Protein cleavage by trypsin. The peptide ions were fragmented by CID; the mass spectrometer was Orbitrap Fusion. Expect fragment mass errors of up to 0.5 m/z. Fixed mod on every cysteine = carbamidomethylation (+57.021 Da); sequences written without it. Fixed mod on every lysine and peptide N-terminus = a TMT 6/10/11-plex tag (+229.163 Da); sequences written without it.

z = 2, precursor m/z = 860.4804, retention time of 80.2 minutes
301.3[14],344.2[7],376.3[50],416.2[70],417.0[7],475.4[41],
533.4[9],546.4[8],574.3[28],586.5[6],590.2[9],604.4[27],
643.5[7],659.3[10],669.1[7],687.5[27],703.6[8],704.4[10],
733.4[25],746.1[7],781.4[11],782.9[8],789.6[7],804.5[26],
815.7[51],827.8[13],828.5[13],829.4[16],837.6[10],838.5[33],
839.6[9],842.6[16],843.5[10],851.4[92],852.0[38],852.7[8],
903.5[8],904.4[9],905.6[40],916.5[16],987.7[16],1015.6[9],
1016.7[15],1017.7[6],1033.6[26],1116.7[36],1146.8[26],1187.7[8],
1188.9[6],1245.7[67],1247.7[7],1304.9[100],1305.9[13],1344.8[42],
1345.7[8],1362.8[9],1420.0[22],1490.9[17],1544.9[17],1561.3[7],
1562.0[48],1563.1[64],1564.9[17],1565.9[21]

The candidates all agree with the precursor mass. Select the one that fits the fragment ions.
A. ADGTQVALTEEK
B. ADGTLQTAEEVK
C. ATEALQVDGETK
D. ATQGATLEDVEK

B, namely ADGTLQTAEEVK.

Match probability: 99%
Interpreted peaks: 1304.9 is y10 | 851.4 is precursor-H2O++ | 416.2 is b2 | 1245.7 is b10 | 815.7 is b6 | 376.3 is y1 | 1344.8 is b11 | 475.4 is y2 | 905.6 is y6 | 1116.7 is b9 | 574.3 is b4 | 604.4 is y3 | 687.5 is b5 | 1146.8 is y8 | 804.5 is y5 | 1033.6 is y7 | 733.4 is y4 | 1420.0 is y11 | 987.7 is b8 | 916.5 is b7 | 301.3 is b1 | 1305.9 is y10 13C | 659.3 is a5 | 1015.6 is y7-H2O | 546.4 is a4 | 1345.7 is b11 13C | 1247.7 is y9 | 586.5 is y3-H2O